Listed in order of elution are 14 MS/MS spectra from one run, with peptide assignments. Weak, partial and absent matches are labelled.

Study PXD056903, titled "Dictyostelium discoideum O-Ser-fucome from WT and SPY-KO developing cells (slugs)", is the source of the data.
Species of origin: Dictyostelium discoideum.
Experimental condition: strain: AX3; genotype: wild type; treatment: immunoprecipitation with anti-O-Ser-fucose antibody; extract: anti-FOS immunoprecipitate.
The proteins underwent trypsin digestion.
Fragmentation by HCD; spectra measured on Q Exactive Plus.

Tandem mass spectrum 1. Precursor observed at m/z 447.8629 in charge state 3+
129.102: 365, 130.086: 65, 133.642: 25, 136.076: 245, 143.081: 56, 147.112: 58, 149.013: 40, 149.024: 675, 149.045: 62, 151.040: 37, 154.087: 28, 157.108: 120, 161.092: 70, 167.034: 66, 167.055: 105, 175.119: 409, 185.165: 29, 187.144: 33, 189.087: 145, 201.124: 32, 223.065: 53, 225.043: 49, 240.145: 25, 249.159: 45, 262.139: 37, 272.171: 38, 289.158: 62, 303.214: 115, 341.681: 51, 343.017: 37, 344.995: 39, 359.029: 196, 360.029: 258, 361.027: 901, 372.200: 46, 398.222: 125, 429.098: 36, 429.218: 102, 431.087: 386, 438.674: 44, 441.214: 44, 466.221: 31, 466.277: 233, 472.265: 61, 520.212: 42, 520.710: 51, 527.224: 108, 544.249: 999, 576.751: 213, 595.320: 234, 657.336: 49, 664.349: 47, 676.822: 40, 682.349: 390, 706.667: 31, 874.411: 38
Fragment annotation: {"y_1": 147.112, "y_7 2+": 438.674, "y_8 2+": 520.212, "y_9 2+": 576.751, "b_2": 189.087, "y_1-H2O": 129.102, "y_1-NH3": 130.086, "a_2": 161.092, "immonium Y": 136.076, "y_8 2+ M+1": 520.710}
Best candidate: STLYC[Carbamidomethyl]HNC[Carbamidomethyl]GTK at M+1
Reliability: possible, 55%

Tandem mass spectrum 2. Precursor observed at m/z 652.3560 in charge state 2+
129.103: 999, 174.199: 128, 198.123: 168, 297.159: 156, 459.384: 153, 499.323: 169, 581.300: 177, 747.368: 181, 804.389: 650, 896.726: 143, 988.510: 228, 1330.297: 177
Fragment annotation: {"y_7": 747.368, "y_8": 804.389, "y_10": 988.510, "b_5": 499.323, "y_1-H2O": 129.103, "b_2-H2O": 198.123}
Best candidate: KSVAIGGVTNNDK at M+1
Reliability: probable, 90%
Order not shown by the fragments: K1-V3, A4-I5, G7-K13

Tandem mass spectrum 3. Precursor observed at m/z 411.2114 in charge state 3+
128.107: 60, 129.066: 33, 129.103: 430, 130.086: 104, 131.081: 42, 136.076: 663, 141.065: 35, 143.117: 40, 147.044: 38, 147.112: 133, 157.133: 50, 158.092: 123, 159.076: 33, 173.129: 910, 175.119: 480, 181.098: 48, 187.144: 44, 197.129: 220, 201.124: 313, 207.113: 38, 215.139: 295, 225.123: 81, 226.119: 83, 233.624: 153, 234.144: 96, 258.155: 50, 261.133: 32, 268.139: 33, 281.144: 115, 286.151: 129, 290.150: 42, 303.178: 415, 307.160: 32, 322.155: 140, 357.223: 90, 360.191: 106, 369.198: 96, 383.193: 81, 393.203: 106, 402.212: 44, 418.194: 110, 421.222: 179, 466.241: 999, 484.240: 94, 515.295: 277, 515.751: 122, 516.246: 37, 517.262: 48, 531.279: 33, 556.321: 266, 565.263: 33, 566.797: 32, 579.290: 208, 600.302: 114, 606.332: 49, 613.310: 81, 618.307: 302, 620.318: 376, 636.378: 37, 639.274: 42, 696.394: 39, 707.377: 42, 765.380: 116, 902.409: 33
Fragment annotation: {"y_1": 175.119, "y_2": 303.178, "y_3": 466.241, "y_3 2+": 233.624, "y_4": 613.310, "y_4 2+": 307.160, "y_7": 902.409, "y_8 2+": 515.751, "b_2": 201.124, "b_5": 531.279, "b_6": 618.307, "b_7": 765.380, "b_7 2+": 383.193, "y_1-NH3": 158.092, "y_2-NH3": 286.151, "b_6-H2O": 600.302, "a_2": 173.129, "KSDS internal": 418.194, "immonium Y": 136.076}
Best candidate: SLKSDSFYQR at M+1
Reliability: confident, 99%
Order not shown by the fragments: S1-L2, S4-D5

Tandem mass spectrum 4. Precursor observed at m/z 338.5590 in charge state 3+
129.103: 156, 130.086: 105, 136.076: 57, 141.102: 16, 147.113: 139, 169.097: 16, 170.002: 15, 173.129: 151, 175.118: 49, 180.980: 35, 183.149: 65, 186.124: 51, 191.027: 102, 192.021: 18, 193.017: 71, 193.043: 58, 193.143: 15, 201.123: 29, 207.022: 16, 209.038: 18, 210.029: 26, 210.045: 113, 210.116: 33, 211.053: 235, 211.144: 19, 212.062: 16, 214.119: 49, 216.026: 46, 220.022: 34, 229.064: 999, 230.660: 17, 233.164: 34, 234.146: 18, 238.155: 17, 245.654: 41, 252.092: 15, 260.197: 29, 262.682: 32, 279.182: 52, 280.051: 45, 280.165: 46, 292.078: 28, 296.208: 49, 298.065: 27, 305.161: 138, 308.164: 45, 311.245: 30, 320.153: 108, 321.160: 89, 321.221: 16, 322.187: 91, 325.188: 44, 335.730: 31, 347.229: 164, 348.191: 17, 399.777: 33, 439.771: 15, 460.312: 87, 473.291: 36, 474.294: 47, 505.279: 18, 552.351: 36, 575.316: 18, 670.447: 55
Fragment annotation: {"y_1": 147.113, "y_2": 260.197, "y_3": 347.229, "y_4": 460.312, "y_4 2+": 230.660, "y_6": 670.447, "y_6 2+": 335.730, "y_7 2+": 399.777, "b_2": 214.119, "b_5": 552.351, "y_1-H2O": 129.103, "y_1-NH3": 130.086, "b_3-NH3": 325.188, "a_2": 186.124}
Best candidate: NVKPILSIK at M+2
Reliability: confident, 99%
Order not shown by the fragments: N1-V2, P4-I5

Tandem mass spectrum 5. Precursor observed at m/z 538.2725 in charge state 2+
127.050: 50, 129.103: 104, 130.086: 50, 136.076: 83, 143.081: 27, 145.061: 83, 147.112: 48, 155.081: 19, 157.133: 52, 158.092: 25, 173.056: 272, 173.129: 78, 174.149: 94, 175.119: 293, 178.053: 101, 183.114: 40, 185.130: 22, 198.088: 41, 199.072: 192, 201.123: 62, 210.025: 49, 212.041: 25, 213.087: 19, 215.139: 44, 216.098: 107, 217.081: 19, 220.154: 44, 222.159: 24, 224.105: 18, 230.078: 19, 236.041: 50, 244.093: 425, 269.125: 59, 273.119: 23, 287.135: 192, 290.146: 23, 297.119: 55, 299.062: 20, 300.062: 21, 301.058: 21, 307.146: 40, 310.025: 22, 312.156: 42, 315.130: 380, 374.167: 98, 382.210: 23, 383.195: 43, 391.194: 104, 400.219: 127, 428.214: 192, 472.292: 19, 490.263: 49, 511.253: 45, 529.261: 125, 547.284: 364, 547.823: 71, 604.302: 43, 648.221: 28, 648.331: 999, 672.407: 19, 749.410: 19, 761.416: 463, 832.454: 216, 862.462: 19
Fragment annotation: {"y_1": 175.119, "y_2": 290.146, "y_3": 391.194, "y_4": 490.263, "y_5": 547.284, "y_6": 648.331, "y_7": 761.416, "y_8": 832.454, "b_2": 173.056, "b_3": 244.093, "b_4": 315.130, "b_5": 428.214, "b_6": 529.261, "y_1-NH3": 158.092, "y_2-NH3": 273.119, "y_3-NH3": 374.167, "b_4-H2O": 297.119, "b_6-H2O": 511.253, "a_2": 145.061, "a_3": 216.098, "a_4": 287.135, "a_5": 400.219, "AA internal": 143.081, "AI-CO internal": 157.133, "VT-CO internal": 173.129, "VT-H2O internal": 183.114, "AI internal": 185.130, "TD-H2O internal": 199.072, "VT internal": 201.123, "IT internal": 215.139, "TD internal": 217.081}
Best candidate: N[Deamidated]GAAITGVTDR
Reliability: confident, 99%
Precursor mass error: -0.1 ppm
Order not shown by the fragments: N1-G2

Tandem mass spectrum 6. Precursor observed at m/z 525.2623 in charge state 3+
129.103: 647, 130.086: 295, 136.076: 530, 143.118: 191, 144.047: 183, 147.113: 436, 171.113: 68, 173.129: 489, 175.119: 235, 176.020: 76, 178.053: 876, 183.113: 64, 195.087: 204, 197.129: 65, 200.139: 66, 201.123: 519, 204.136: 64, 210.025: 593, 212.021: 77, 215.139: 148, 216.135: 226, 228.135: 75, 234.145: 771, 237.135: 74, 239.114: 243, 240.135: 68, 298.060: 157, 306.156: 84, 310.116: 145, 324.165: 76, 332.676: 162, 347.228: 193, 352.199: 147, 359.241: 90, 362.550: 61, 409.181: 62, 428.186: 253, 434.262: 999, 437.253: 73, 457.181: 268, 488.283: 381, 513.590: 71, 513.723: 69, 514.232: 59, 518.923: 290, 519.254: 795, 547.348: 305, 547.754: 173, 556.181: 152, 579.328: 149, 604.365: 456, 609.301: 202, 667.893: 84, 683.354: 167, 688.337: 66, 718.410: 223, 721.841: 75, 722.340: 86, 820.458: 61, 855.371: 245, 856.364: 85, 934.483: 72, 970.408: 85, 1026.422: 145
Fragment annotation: {"y_1": 147.113, "y_2": 234.145, "y_3": 347.228, "y_4": 434.262, "y_5": 547.348, "y_6": 604.365, "y_7": 718.410, "b_2": 201.123, "b_4": 437.253, "b_6": 609.301, "b_8": 855.371, "b_8 2+": 428.186, "b_10": 1026.422, "b_10 2+": 513.723, "y_1-H2O": 129.103, "y_1-NH3": 130.086, "y_2-H2O": 216.135, "y_14-NH3 2+": 721.841, "b_2-H2O": 183.113, "b_7-H2O": 722.340, "a_2": 173.129, "prec-H2O 3+": 518.923, "prec-NH3 3+": 519.254, "GL-CO internal": 143.118, "GL internal": 171.113, "HG internal": 195.087, "VH internal": 237.135, "SVH-H2O internal": 306.156, "HGD internal": 310.116, "SVH internal": 324.165, "VHGD internal": 409.181}
Best candidate: LSVHGDMDNGLSISK at M+1
Reliability: confident, 99%
Order not shown by the fragments: L1-S2, V3-H4, G5-D6, M7-D8

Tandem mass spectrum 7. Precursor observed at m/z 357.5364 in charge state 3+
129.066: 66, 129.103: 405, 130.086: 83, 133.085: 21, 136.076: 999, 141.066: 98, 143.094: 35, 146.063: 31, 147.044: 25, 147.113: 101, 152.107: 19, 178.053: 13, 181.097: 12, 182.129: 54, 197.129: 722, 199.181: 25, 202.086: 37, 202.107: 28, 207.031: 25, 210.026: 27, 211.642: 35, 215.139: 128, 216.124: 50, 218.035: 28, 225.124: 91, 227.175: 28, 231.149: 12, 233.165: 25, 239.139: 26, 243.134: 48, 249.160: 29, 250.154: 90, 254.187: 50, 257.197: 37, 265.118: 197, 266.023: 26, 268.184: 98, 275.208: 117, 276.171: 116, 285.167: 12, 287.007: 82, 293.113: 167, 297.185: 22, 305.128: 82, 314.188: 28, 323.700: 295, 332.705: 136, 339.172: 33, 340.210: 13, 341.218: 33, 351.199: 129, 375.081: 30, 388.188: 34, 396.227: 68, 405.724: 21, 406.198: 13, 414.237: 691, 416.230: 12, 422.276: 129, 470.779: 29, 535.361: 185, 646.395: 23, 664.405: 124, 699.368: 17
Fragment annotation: {"y_1": 147.113, "y_2": 275.208, "y_3": 422.276, "y_3 2+": 211.642, "y_4": 535.361, "y_4 2+": 268.184, "y_5": 664.405, "y_5 2+": 332.705, "y_6 2+": 414.237, "y_7 2+": 470.779, "y_7 3+": 314.188, "b_2": 243.134, "b_3": 406.198, "y_1-H2O": 129.103, "y_1-NH3": 130.086, "y_2-H2O": 257.197, "y_5-H2O": 646.395, "y_5-H2O 2+": 323.700, "y_6-NH3 2+": 405.724, "b_2-H2O": 225.124, "b_3-H2O": 388.188, "a_2": 215.139, "prec-H2O 3+": 351.199, "YE-CO internal": 265.118, "FK internal": 276.171, "YE internal": 293.113, "immonium Y": 136.076}
Best candidate: ELYELFKK at M+1
Reliability: confident, 99%
Order not shown by the fragments: none

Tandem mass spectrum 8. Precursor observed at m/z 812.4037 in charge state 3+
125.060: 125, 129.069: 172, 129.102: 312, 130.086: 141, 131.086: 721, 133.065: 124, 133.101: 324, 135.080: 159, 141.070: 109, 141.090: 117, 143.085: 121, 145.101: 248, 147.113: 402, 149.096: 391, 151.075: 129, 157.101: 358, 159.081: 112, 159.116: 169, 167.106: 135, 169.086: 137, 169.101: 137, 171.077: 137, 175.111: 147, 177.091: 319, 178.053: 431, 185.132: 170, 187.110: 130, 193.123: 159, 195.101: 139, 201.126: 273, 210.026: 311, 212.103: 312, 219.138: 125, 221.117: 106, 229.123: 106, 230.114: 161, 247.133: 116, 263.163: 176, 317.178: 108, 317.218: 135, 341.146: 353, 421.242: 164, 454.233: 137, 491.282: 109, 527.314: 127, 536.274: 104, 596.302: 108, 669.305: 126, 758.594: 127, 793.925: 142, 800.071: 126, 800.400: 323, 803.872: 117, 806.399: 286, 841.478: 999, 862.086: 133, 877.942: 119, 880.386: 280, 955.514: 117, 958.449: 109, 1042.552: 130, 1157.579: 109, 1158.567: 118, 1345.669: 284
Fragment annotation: {"y_1": 147.113, "y_3": 317.218, "y_8": 841.478, "y_8 2+": 421.242, "y_9": 955.514, "y_10": 1042.552, "y_11": 1157.579, "y_13": 1345.669, "b_2": 187.110, "y_1-H2O": 129.102, "y_1-NH3": 130.086, "b_9-H2O": 958.449, "b_11-H2O": 1158.567, "prec-NH3 3+": 806.399, "PNE internal": 341.146, "PNEL internal": 454.233, "PNELAA internal": 596.302}
Best candidate: VSTQTTEQTISTDSNPNELAAVK at M+1
Reliability: probable, 90%
Order not shown by the fragments: V1-S2, T3-I10, S11-T12, P16-A20, A21-V22

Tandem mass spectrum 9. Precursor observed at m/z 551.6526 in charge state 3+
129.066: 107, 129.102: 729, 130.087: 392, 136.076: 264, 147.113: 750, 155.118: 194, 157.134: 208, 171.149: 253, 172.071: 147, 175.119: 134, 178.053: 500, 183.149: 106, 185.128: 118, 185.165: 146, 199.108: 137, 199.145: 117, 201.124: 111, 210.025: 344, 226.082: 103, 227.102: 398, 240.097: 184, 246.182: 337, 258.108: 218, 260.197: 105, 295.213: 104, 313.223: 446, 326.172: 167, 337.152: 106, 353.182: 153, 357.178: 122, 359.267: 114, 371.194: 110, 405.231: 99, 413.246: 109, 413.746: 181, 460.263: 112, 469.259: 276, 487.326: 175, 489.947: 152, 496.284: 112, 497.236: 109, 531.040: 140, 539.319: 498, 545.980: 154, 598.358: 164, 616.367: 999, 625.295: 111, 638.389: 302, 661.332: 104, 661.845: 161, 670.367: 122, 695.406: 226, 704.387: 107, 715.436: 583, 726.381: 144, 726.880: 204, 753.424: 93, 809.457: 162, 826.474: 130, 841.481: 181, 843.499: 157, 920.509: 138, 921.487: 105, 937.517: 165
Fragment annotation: {"y_1": 147.113, "y_2": 246.182, "y_3": 359.267, "y_4": 487.326, "y_5": 616.367, "y_6": 715.436, "y_7": 843.499, "y_12 2+": 670.367, "b_3": 313.223, "b_5": 539.319, "b_6": 638.389, "b_7": 695.406, "b_8": 809.457, "b_8 2+": 405.231, "b_9": 937.517, "b_9 2+": 469.259, "b_14 2+": 753.424, "y_1-H2O": 129.102, "y_1-NH3": 130.087, "y_5-H2O": 598.358, "y_7-NH3": 826.474, "y_7-H2O 2+": 413.246, "y_12-NH3 2+": 661.845, "b_3-H2O": 295.213, "LA-CO internal": 157.134, "GN internal": 172.071, "LA internal": 185.128, "PE-CO internal": 199.108, "PE internal": 227.102, "EQ-H2O internal": 240.097, "EQ internal": 258.108, "PEV internal": 326.172, "EQL-H2O internal": 353.182, "QVE internal": 357.178, "EQL internal": 371.194, "PEVGN internal": 497.236, "PEVGNQ internal": 625.295, "y_7-H2O 2+ M+1": 413.746}
Best candidate: KLAPEVGNQVEQLVK at M+1
Reliability: confident, 99%
Order not shown by the fragments: K1-A3, P4-E5

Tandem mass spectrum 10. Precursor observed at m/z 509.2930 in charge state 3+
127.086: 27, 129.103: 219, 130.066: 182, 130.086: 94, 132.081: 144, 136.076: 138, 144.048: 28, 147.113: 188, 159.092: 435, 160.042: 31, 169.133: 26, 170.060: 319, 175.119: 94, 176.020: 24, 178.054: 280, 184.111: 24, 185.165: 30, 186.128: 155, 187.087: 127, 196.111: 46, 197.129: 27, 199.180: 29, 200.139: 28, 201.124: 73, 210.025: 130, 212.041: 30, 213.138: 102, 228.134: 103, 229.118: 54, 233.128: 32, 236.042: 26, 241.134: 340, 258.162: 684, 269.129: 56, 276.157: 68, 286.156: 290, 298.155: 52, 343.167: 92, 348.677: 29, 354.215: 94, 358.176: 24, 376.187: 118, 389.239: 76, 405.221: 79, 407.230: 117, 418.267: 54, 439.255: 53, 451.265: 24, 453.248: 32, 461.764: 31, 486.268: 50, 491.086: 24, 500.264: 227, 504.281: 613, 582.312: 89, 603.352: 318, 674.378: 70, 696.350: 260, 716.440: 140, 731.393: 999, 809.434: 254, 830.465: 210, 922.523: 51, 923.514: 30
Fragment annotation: {"y_1": 147.113, "y_3": 407.230, "y_4": 504.281, "y_5": 603.352, "y_6": 716.440, "b_4": 354.215, "b_5": 451.265, "b_6": 582.312, "b_7": 696.350, "b_7 2+": 348.677, "b_8": 809.434, "b_8 2+": 405.221, "b_9": 922.523, "b_9 2+": 461.764, "y_1-H2O": 129.103, "y_1-NH3": 130.086, "b_9-NH3 2+": 453.248, "PPY internal": 358.176, "immonium Y": 136.076}
Best candidate: KGPAPMNLIVPPYK at M+1
Reliability: confident, 99%
Order not shown by the fragments: K1-A4, P12-Y13

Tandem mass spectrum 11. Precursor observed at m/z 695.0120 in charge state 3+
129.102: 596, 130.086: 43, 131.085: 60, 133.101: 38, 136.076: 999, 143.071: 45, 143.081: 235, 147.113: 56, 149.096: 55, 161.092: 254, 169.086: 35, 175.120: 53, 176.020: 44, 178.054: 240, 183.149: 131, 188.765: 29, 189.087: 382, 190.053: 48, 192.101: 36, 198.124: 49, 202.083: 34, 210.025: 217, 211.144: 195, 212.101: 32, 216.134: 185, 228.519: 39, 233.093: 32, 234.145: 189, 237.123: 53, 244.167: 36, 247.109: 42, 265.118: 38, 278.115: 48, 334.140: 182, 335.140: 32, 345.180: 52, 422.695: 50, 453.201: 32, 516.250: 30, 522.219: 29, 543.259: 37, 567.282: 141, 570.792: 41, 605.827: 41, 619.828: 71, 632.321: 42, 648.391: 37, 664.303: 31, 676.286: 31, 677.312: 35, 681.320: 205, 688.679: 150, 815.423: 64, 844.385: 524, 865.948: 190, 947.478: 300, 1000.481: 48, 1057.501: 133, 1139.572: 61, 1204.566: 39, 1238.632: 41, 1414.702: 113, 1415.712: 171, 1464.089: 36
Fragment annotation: {"y_1": 147.113, "y_2": 234.145, "y_5": 567.282, "y_6": 681.320, "y_7": 844.385, "y_7 2+": 422.695, "y_9": 1000.481, "y_10": 1057.501, "y_11": 1204.566, "y_13": 1414.702, "y_15 2+": 815.423, "y_16 2+": 865.948, "y_17 2+": 947.478, "b_2": 189.087, "b_4": 453.201, "b_11": 1139.572, "b_12": 1238.632, "b_12 2+": 619.828, "y_1-H2O": 129.102, "y_1-NH3": 130.086, "y_2-H2O": 216.134, "y_3-H2O": 345.180, "y_6-NH3": 664.303, "b_3-H2O": 334.140, "b_5-H2O": 522.219, "a_2": 161.092, "prec-H2O 3+": 688.679, "PL-CO internal": 183.149, "PL internal": 211.144, "TY-CO internal": 237.123, "TY-H2O internal": 247.109, "TY internal": 265.118, "YN internal": 278.115, "immonium Y": 136.076, "y_13 M+1": 1415.712}
Best candidate: STYTSKPLFGGVYNGFESK at M+1
Reliability: confident, 99%
Order not shown by the fragments: S1-T2, S5-K6, P7-L8, G15-E17

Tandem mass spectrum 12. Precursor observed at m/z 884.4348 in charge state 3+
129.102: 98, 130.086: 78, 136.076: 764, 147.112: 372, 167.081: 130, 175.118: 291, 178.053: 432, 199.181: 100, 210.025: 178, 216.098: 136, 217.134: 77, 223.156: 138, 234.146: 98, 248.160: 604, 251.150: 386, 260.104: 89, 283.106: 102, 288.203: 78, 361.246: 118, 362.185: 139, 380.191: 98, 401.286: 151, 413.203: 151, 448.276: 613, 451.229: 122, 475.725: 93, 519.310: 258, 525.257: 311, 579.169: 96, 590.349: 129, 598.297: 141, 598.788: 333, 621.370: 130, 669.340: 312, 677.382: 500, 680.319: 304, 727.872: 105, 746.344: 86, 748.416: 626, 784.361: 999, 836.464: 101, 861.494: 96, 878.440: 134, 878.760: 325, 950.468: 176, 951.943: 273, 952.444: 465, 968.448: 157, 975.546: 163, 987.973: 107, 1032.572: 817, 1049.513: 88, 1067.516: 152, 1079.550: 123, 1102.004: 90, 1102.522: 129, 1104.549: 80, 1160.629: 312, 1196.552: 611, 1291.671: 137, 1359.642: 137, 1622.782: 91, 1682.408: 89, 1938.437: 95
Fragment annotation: {"y_1": 147.112, "y_2": 248.160, "y_3": 361.246, "y_4": 448.276, "y_5": 519.310, "y_6": 590.349, "y_7": 677.382, "y_8": 748.416, "y_9": 861.494, "y_10": 975.546, "y_11": 1032.572, "y_12": 1160.629, "y_13": 1291.671, "y_14 2+": 727.872, "b_2": 251.150, "b_3": 380.191, "b_4": 451.229, "b_5": 598.297, "b_6": 669.340, "b_7": 784.361, "b_9": 968.448, "b_10": 1067.516, "b_11": 1196.552, "b_11 2+": 598.788, "b_12": 1359.642, "b_12 2+": 680.319, "b_17 2+": 951.943, "b_21 2+": 1102.004, "y_1-H2O": 129.102, "y_1-NH3": 130.086, "b_3-H2O": 362.185, "b_9-H2O 2+": 475.725, "b_10-H2O": 1049.513, "b_10-H2O 2+": 525.257, "a_2": 223.156, "prec-NH3 3+": 878.440, "MQ internal": 260.104, "PSVE internal": 413.203, "immonium Y": 136.076, "b_17 2+ M+1": 952.444}
Best candidate: HLEAFADPSVEYMQGNLASAASITK at M+1
Reliability: confident, 99%
Order not shown by the fragments: H1-L2, P8-S9

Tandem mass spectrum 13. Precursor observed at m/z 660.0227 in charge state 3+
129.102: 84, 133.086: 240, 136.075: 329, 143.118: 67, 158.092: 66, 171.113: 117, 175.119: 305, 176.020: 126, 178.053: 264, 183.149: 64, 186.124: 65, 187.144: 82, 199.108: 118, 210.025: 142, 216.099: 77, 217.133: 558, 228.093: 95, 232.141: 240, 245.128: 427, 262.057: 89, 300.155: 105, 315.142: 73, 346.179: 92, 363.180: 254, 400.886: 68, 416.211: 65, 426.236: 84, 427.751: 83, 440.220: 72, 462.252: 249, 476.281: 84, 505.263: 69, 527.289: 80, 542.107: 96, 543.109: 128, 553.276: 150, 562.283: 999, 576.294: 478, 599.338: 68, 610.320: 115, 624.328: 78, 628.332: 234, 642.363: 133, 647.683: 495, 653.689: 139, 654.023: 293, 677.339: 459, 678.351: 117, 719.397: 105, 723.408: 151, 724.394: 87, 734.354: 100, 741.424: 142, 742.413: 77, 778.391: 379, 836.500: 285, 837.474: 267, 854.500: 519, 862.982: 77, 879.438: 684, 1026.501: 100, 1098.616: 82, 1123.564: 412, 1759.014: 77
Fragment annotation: {"y_1": 175.119, "y_2": 232.141, "y_3": 363.180, "y_4": 462.252, "y_5": 576.294, "y_6": 677.339, "y_7": 778.391, "y_8": 879.438, "y_8 2+": 440.220, "y_9": 1026.501, "y_10": 1123.564, "y_10 2+": 562.283, "b_2": 199.108, "b_3": 300.155, "b_5": 527.289, "b_6": 628.332, "b_7": 741.424, "b_8": 854.500, "b_10": 1098.616, "y_1-NH3": 158.092, "y_10-H2O 2+": 553.276, "b_6-H2O": 610.320, "b_7-H2O": 723.408, "b_7-NH3": 724.394, "b_8-H2O": 836.500, "b_8-NH3": 837.474, "a_2": 171.113, "prec-H2O 3+": 653.689, "prec-NH3 3+": 654.023, "NT internal": 216.099, "PF-CO internal": 217.133, "PF internal": 245.128, "PFT internal": 346.179, "PTLN internal": 426.236}
Best candidate: TPTLNTLLPFTTTNVMGR at M+1
Reliability: confident, 99%
Order not shown by the fragments: T1-P2, L4-N5

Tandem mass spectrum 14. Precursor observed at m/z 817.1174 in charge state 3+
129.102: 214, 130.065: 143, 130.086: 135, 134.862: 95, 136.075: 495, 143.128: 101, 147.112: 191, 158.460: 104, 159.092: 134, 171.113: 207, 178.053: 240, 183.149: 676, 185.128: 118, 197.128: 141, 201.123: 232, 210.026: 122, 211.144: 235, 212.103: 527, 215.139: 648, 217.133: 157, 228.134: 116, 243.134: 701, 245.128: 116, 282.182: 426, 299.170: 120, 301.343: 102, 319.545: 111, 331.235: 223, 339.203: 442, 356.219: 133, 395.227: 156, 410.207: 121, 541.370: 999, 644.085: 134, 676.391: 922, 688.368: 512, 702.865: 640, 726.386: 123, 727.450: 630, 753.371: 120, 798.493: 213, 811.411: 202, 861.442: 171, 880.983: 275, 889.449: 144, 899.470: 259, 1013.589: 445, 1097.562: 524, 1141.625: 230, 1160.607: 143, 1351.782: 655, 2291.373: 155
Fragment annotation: {"y_1": 147.112, "y_3": 331.235, "y_5": 541.370, "y_6": 727.450, "y_7": 798.493, "y_9": 1013.589, "y_10": 1141.625, "y_12": 1351.782, "y_12 2+": 676.391, "y_16 2+": 880.983, "b_2": 243.134, "b_3": 356.219, "b_7": 688.368, "b_9": 899.470, "b_11": 1097.562, "y_1-H2O": 129.102, "y_1-NH3": 130.086, "b_4-H2O": 395.227, "a_2": 215.139, "IG internal": 171.113, "PI-CO internal": 183.149, "IA internal": 185.128, "PI internal": 211.144, "PN internal": 212.103, "FP-CO internal": 217.133, "FP internal": 245.128, "PIA internal": 282.182, "IGAG internal": 299.170, "PIQ internal": 339.203, "PNPT internal": 410.207, "immonium W": 159.092}
Best candidate: EIIGAGFPNPTPIQSQAWPIALK at M+1
Reliability: confident, 99%
Order not shown by the fragments: E1-I2, G4-F7, P8-N9, P10-T11, P12-I13, S15-Q16, P19-I20, A21-L22